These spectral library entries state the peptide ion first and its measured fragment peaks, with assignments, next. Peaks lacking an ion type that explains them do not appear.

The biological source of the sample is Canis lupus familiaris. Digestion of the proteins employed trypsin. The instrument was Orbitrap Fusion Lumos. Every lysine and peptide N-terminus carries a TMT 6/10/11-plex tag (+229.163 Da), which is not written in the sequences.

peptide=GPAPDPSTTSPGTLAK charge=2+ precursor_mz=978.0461
(230.170 343)[whole tag] (259.197 51)[a1] (287.191 151)[b1]
(376.276 197)[y1] (427.287 244)[a3] (447.313 186)[y2]
(455.281 316)[b3] (560.397 107)[y3] (667.362 999)[b5]
(718.468 50)[y5] (815.520 438)[y6] (851.444 52)[b7]
(902.551 163)[y7] (1003.604 63)[y8] (1104.642 75)[y9]
(1140.575 76)[b10] (1270.712 83)[y11-H2O] (1288.731 477)[y11]
(1500.807 100)[y13]
Match confidence: 99%

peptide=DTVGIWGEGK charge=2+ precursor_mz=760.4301
(230.170 999)[whole tag] (345.196 439)[b1] (376.275 313)[y1]
(418.249 205)[a2] (433.296 476)[y2] (446.244 440)[b2]
(517.317 152)[a3] (545.312 332)[b3] (562.339 155)[y3]
(602.334 860)[b4] (619.360 406)[y4] (687.423 324)[a5]
(715.418 597)[b5] (751.419 94)[precursor-H2O++] (805.440 732)[y5]
(873.503 82)[a6] (901.495 155)[b6] (918.520 83)[y6]
(958.519 109)[b7] (975.544 358)[y7] (1059.560 77)[a8]
(1074.610 102)[y8] (1087.555 203)[b8] (1175.655 169)[y9]
Match confidence: 99%

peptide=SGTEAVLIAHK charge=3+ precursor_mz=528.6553
(110.071 92)[H immonium] (199.181 41)[LI-CO internal] (209.104 43)[AH internal]
(213.160 22)[VL internal] (227.175 30)[LI internal] (230.170 300)[whole tag]
(349.232 49)[y4++] (376.276 599)[y1] (405.775 28)[y5++]
(447.279 21)[a3] (457.261 18)[b3-H2O] (475.272 32)[b3]
(495.325 29)[y2-H2O] (513.335 999)[y2] (576.319 39)[a4]
(584.372 770)[y3] (604.315 430)[b4] (647.357 90)[a5]
(675.351 982)[b5] (697.457 239)[y4] (746.425 113)[a6]
(774.420 981)[b6] (810.540 78)[y5] (859.513 28)[a7]
(887.504 492)[b7] (1000.588 77)[b8] (1071.624 57)[b9]
Match confidence: 99%

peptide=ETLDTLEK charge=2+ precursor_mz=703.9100
(230.170 999)[whole tag] (331.219 217)[a1] (359.213 473)[b1]
(376.276 468)[y1] (432.265 123)[a2] (460.262 257)[b2]
(505.320 257)[y2] (618.403 202)[y3] (688.373 724)[b4]
(694.909 144)[precursor-H2O++] (719.452 468)[y4] (789.422 191)[b5]
(834.481 255)[y5] (902.503 106)[b6] (947.562 155)[y6]
(1031.550 281)[b7] (1048.607 233)[y7]
Match confidence: 99%

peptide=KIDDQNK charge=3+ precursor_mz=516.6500
(230.169 999)[whole tag] (294.217 96)[b1++] (350.761 55)[b2++]
(376.275 229)[y1] (490.319 133)[y2] (510.976 174)[precursor-NH3+++]
(529.817 89)[b5++] (601.351 141)[y3-NH3] (618.377 397)[y3]
(733.406 309)[y4] (815.539 660)[b3] (848.432 105)[y5]
(930.566 939)[b4] (961.517 152)[y6] (1172.667 98)[b6]
Match confidence: 99%